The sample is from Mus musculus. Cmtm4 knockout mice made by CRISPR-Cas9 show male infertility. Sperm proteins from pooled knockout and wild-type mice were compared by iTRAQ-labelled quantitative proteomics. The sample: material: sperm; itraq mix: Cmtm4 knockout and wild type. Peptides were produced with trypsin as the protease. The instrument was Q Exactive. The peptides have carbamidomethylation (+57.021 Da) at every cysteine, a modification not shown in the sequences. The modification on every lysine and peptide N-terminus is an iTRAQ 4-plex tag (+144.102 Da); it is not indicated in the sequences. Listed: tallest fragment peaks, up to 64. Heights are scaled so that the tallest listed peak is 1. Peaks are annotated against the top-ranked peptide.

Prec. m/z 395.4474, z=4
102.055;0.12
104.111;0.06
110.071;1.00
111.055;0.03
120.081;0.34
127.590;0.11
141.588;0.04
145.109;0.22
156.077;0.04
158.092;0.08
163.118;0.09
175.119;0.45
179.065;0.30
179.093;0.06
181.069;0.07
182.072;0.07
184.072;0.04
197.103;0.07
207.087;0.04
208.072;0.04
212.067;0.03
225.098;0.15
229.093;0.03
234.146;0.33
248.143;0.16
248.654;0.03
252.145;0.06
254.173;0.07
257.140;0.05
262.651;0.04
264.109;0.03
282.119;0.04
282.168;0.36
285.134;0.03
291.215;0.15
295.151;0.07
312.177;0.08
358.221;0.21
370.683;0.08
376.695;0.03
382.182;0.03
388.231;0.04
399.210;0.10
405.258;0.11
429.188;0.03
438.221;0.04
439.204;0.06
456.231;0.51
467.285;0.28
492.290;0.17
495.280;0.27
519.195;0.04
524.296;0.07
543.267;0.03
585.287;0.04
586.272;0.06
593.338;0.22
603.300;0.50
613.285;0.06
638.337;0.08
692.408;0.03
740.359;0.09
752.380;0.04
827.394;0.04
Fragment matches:
mz,ion
175.119,y1+ +R
312.177,y2+ +H
399.210,y3+ +S
456.231,y4+ +G
603.300,y5+ +F
740.359,y6+ +H
370.683,y6++
827.394,y7+ +S
282.168,b1+ +H
141.588,b1++
524.296,b3+ +LE
262.651,b3++
638.337,b4+ +N
752.380,b5+ +N
376.695,b5++
158.092,y1-NH3+
295.151,y2-NH3+
382.182,y3-NH3+
438.221,y4-H2O+
439.204,y4-NH3+
585.287,y5-H2O+
586.272,y5-NH3+
254.173,a1+
197.103,internal SH-CO
207.087,internal SH-H2O
225.098,internal SH
229.093,internal NN
257.140,internal HF-CO
264.109,internal GSH-H2O
282.119,internal GSH
285.134,internal HF
429.188,internal SHFG
102.055,imm. E
110.071,imm. H
120.081,imm. F
145.109,whole tag
Best hit: HLENNSHFGSHR (prob. 99%)
Molecular formula: C64[13C]3H99N24[15N]O20; Calculated mass: 1577.7569 Da; Mass error: +2.3 ppm; Explained intensity: 62%; Bonds covered: 10 of 11; Protein match: ATP-dependent RNA helicase A (Dhx9, O70133); Species: Mus musculus; Precursor neutral mass: 1577.760 Da; Residues whose order the peaks leave open: L2-E3